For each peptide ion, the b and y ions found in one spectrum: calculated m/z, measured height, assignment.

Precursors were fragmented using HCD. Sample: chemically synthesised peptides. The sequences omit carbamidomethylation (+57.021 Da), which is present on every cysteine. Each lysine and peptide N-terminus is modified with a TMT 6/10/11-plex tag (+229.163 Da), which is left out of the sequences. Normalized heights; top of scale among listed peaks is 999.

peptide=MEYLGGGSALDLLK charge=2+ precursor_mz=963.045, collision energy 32
[602.444, 999] [y3+]
[376.276, 789] [y1+]
[490.253, 689] [b2+]
[653.317, 689] [b3+]
[766.401, 679] [b4+]
[1159.688, 599] [y10+]
[1323.645, 599] [b11+]
[361.211, 330] [b1+]
[489.360, 310] [y2+]
[717.471, 250] [y4+]
[823.422, 240] [b5+]
[1272.772, 240] [y11+]
[1435.836, 200] [y12+]
[1436.729, 190] [b12+]
[1102.667, 180] [y9+]
[1095.534, 160] [b9+]
[830.555, 150] [y5+]
[880.444, 150] [b6+]
[1024.497, 140] [b8+]
[1549.813, 140] [b13+]
[937.465, 130] [b7+]
[1208.618, 130] [b10+]
[901.592, 120] [y6+]
[1045.646, 120] [y8+]
[1564.878, 120] [y13+]
[988.624, 90] [y7+]

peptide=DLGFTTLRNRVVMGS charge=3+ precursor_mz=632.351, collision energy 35
[775.927, 999] [y14++]
[515.303, 571] [b3+]
[662.371, 500] [b4+]
[345.197, 446] [b1+]
[163.071, 392] [y2+]
[762.393, 303] [y7+]
[294.112, 268] [y3+]
[763.419, 232] [b5+]
[106.050, 214] [y1+]
[567.329, 214] [b8++]
[617.340, 196] [y11++]
[719.385, 196] [y13++]
[624.351, 178] [b9++]
[458.281, 161] [b2+]
[516.293, 161] [y9++]
[648.350, 107] [y6+]
[864.466, 89] [b6+]
[566.816, 71] [y10++]

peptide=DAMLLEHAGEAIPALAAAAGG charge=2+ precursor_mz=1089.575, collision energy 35
[684.345, 999] [b11++]
[648.826, 559] [b10++]
[740.887, 430] [b12++]
[902.485, 190] [b6+]
[824.932, 110] [b14++]
[660.359, 100] [b4+]
[773.443, 100] [b5+]
[1367.683, 90] [b11+]
[1480.767, 80] [b12+]
[547.275, 60] [b3+]
[1039.544, 60] [b7+]
[1296.646, 60] [b10+]
[345.197, 40] [b1+]
[698.383, 40] [y9+]
[789.413, 40] [b13++]
[881.474, 40] [b15++]
[916.993, 40] [b16++]
[1110.582, 40] [b8+]
[917.480, 30] [y20++]
[952.511, 30] [b17++]
[204.098, 20] [y3+]
[416.234, 20] [b2+]
[881.961, 20] [y19++]
[1011.547, 20] [y12+]
[1167.603, 10] [b9+]

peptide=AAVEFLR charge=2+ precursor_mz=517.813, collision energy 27
[600.355, 999] [b4+]
[175.119, 929] [y1+]
[747.424, 689] [b5+]
[435.271, 589] [y3+]
[860.508, 390] [b6+]
[471.313, 200] [b3+]
[734.420, 190] [y6+]
[372.244, 170] [b2+]
[301.207, 160] [b1+]
[663.382, 80] [y5+]
[288.203, 50] [y2+]
[564.314, 50] [y4+]

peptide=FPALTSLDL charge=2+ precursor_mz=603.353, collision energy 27
[658.413, 999] [b4+]
[377.239, 860] [b1+]
[846.492, 846] [b6+]
[759.460, 708] [b5+]
[247.129, 597] [y2+]
[545.328, 597] [b3+]
[959.576, 291] [b7+]
[1074.603, 278] [b8+]
[132.102, 125] [y1+]
[360.213, 111] [y3+]
[447.245, 55] [y4+]
[548.293, 42] [y5+]